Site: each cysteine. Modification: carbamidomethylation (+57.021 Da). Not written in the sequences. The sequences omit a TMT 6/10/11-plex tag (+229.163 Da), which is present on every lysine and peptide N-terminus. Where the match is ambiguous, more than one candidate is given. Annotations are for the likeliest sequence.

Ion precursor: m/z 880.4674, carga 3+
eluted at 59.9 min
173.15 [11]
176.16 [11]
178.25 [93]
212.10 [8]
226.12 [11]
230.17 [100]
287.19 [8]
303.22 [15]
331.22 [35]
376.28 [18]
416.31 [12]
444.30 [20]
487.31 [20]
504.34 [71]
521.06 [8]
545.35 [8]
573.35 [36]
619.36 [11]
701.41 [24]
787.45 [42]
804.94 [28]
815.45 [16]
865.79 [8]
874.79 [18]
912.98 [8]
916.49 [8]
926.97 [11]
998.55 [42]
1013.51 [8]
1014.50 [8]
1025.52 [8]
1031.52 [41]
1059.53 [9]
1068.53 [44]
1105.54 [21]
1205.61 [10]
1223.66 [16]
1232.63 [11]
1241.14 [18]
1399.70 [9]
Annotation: PN internal (212.10); PQ internal (226.12); intact tag (230.17); a1 (303.22); b1 (331.22); y1 (376.28); a2 (416.31); b2 (444.30); y2-NH3 (487.31); y2 (504.34); a3 (545.35); b3 (573.35); y3 (619.36); b4 (701.41); y5 (787.45); y12^2 (804.94); b5 (815.45); prec-NH3^3 (874.79); y14^2 (912.98); b6 (916.49); b14^2 (926.97); y7 (998.55); b7-H2O (1013.51); b7-NH3 (1014.50); y16-NH3^2 (1025.52); b7 (1031.52); b17-H2O^2 (1059.53); b17^2 (1068.53); y9 (1223.66); b10-NH3 (1399.70)
Leading candidate: TLEQNTDQTRPQPNPADQK [99%]
PTMs: only the fixed ones | Elemental formula: C105[13C]8H185N31[15N]2O39 | Calculated mass: 2638.3717 Da | Intensity explained: 78% | Organism: Desulfitobacterium hafniense | Precursor neutral mass: 2638.380 Da | Peptide ends: one end was not made by the enzyme | Order not fixed by the main ion series: Q8-R10, P11-Q12, P13-N14, P15-A16

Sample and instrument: Sample: Desulfitobacterium hafniense DCB-2. Experimental condition: strain: DCB-2; material: cells; extract: OFF-Gel peptide fraction; fraction: 02. The enzyme used for digestion was trypsin. Instrument = Orbitrap Fusion Lumos; fragmentation = HCD.